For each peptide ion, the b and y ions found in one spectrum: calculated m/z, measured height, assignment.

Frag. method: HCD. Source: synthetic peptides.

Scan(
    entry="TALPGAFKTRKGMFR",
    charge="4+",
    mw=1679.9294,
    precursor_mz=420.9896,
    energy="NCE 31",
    mz=[698.39,649.86,638.34,621.35,585.83,527.30,512.30,503.62,465.93,448.25,433.58,414.57,175.12,173.09],
    intensity=[0.42,0.50,0.01,0.09,0.07,0.01,0.07,0.06,1.00,0.05,0.06,0.01,0.09,0.12],
    ann=["y12^2","y11^2","y5","y10^2","y9^2","y14^3","y8^2","y13^3","y12^3","y7^2","y11^3","y10^3","y1","b2"]
)

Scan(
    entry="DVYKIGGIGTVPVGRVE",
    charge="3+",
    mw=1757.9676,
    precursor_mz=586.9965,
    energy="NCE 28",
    mz=[1103.61,1026.59,1004.54,913.51,903.49,856.49,846.47,772.94,755.44,733.39,691.41,676.37,656.37,619.34,559.32,506.26,502.77,460.25,457.26,452.25,423.74,378.22,378.17,328.69,215.10,148.06],
    intensity=[0.03,0.01,0.08,0.02,0.03,0.01,0.03,0.03,0.02,0.02,0.01,0.02,1.00,0.03,0.10,0.01,0.03,0.09,0.01,0.01,0.01,0.02,0.01,0.53,0.09,0.05],
    ann=["b11","y10","b10","y9","b9","y8","b8","y15^2","y7","b7","y14^2","b6","y6","b5","y5","b4","b10^2","y4","y9^2","b9^2","b8^2","y7^2","b3","y6^2","b2","y1"]
)

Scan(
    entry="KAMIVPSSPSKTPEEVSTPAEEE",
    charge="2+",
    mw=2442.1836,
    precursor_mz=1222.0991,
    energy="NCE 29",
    mz=[1681.88,1317.57,1227.68,1216.52,1148.57,1126.63,1084.05,1019.53,998.53,984.01,950.94,935.48,884.96,861.38,841.45,814.45,791.91,762.32,727.42,675.28,640.39,574.24,543.33,477.18,444.26,406.15,331.18,277.10,200.14,148.06],
    intensity=[0.01,0.02,0.06,0.07,0.10,0.03,0.11,0.07,0.01,0.01,0.01,0.11,0.02,0.02,0.05,0.08,0.02,0.04,0.04,0.13,0.02,1.00,0.75,0.02,0.17,0.03,0.07,0.01,0.02,0.02],
    ann=["b16","y12","b12","y11","b22^2","b11","b21^2","b20^2","b10","b19^2","y18^2","b18^2","b17^2","y8","b16^2","b8","b15^2","y7","b7","y6","b6","y5","b5","y4","b4","y3","b3","y2","b2","y1"]
)

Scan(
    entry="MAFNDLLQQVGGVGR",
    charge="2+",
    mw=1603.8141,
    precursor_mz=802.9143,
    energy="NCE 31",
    mz=[1473.78,1402.74,1255.68,1141.63,1061.51,1026.61,913.52,805.39,800.44,737.39,692.31,672.38,579.22,544.32,464.20,445.25,388.23,350.15,331.21,232.14,203.08,175.12],
    intensity=[0.03,0.12,0.34,0.32,0.02,0.36,1.00,0.03,0.96,0.02,0.07,0.56,0.13,0.46,0.04,0.77,0.18,0.14,0.06,0.35,0.35,0.11],
    ann=["y14","y13","y12","y11","b9","y10","y9","b7","y8","y14^2","b6","y7","b5","y6","b4","y5","y4","b3","y3","y2","b2","y1"]
)

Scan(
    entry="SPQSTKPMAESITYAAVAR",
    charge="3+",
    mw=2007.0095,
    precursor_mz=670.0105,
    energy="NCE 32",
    mz=[1151.61,1144.53,1080.57,1057.50,951.53,912.47,864.49,857.42,761.37,751.41,679.83,650.36,572.77,529.25,487.30,416.26,345.22,313.15,246.16,185.09,175.12],
    intensity=[0.09,0.07,0.10,0.05,0.41,0.29,0.22,0.21,0.05,1.00,0.04,0.65,0.13,0.06,0.63,0.31,0.09,0.09,0.09,0.10,0.22],
    ann=["y11","b11","y10","b10","y9","y17^2","y8","b8","b14^2","y7","b13^2","y6","b11^2","b10^2","y5","y4","y3","b3","y2","b2","y1"]
)

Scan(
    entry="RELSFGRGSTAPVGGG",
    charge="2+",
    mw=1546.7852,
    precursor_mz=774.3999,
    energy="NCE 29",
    mz=[1391.69,1262.65,1149.56,736.88,708.37,679.86,630.33,581.80,546.28,457.24,386.20,286.15,190.08,133.06],
    intensity=[0.34,0.25,0.18,0.15,0.16,0.23,0.14,0.50,0.15,0.17,1.00,0.21,0.11,0.05],
    ann=["y15","y14","y13","b15^2","b14^2","b13^2","b12^2","b11^2","b10^2","y6","y5","b2","y3","y2"]
)

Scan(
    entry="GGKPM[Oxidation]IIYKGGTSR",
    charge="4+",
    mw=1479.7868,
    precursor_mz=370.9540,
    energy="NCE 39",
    mz=[994.57,881.48,768.40,605.34,600.32,571.31,502.78,497.79,487.23,477.24,441.25,420.22,384.70,363.20,340.20,303.17,262.15,244.12,243.15,182.10,175.12,115.05],
    intensity=[0.05,0.09,0.23,0.28,0.02,0.02,0.01,0.01,0.08,1.00,0.03,0.11,0.05,0.05,0.06,0.11,0.09,0.01,0.04,0.02,0.25,0.04],
    ann=["y9","y8","y7","y6","b6","y10^2","b9^2","y9^2","b5","y5","y8^2","y4","y7^2","y3","b4","y6^2","y2","b5^2","b3","y3^2","y1","b2"]
)

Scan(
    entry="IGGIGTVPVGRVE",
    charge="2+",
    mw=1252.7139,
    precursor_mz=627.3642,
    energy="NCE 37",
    mz=[1140.64,1083.62,1026.59,1007.60,913.51,856.49,755.44,656.37,598.36,559.32,499.29,460.25,403.23,398.24,378.22,341.22,328.69,247.13,228.13,171.11,148.06],
    intensity=[0.08,0.02,0.01,0.01,0.39,0.10,0.14,1.00,0.01,0.03,0.01,0.07,0.01,0.01,0.01,0.02,0.04,0.02,0.35,0.12,0.01],
    ann=["y12","y11","y10","b11","y9","y8","y7","y6","b7","y5","b6","y4","y3","b5","y7^2","b4","y6^2","y2","b3","b2","y1"]
)

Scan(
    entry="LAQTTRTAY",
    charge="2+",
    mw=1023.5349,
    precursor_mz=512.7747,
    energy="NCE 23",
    mz=[911.46,843.47,840.42,772.43,712.36,671.38,611.31,510.27,456.23,422.24,420.71,414.23,386.72,354.17,313.19,253.12,185.13,182.08],
    intensity=[0.32,0.28,0.66,0.13,0.91,0.10,0.30,0.14,0.18,0.23,1.00,0.10,0.06,0.06,0.31,0.11,0.48,0.46],
    ann=["y8","b8","y7","b7","y6","b6","y5","y4","y8^2","b8^2","y7^2","b4","b7^2","y3","b3","y2","b2","y1"]
)

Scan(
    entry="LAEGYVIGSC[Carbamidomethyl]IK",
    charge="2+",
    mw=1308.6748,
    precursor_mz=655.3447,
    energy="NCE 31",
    mz=[1196.60,1125.56,996.52,939.50,776.43,677.37,633.32,564.28,534.26,507.26,420.23,371.19,314.17,260.20,185.13,147.11],
    intensity=[0.09,0.23,0.37,0.18,0.57,0.95,0.19,1.00,0.16,0.25,0.07,0.09,0.19,0.09,0.90,0.37],
    ann=["y11","y10","y9","y8","y7","y6","b6","y5","b5","y4","y3","b4","b3","y2","b2","y1"]
)

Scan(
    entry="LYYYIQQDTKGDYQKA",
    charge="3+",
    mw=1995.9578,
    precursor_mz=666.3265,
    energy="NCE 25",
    mz=[1153.55,1025.49,942.44,910.46,860.91,809.42,779.38,697.85,681.32,641.31,624.30,603.28,577.28,509.27,455.74,440.22,405.21,346.21,277.15,218.15],
    intensity=[0.04,0.05,0.19,0.04,1.00,0.02,0.31,0.24,0.06,0.11,0.02,0.02,0.05,0.06,0.05,0.13,0.02,0.02,0.48,0.11],
    ann=["y10","y9","y15^2","y8","y14^2","y7","y13^2","y12^2","y6","y11^2","y5","b4","y10^2","y4","y8^2","b3","y7^2","y3","b2","y2"]
)

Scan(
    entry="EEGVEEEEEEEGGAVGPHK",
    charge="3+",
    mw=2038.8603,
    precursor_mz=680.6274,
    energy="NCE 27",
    mz=[1109.52,980.48,891.39,851.44,748.83,722.39,684.31,673.27,665.37,619.79,555.26,544.22,490.74,438.25,381.22,361.70,259.09,147.11],
    intensity=[0.09,0.15,0.35,0.18,1.00,0.33,0.32,0.09,0.12,0.19,0.06,0.07,0.05,0.26,0.06,0.07,0.33,0.12],
    ann=["y11","y10","y17^2","y9","y14^2","y8","y13^2","b6","y7","y12^2","y11^2","b5","y10^2","y4","y3","y8^2","b2","y1"]
)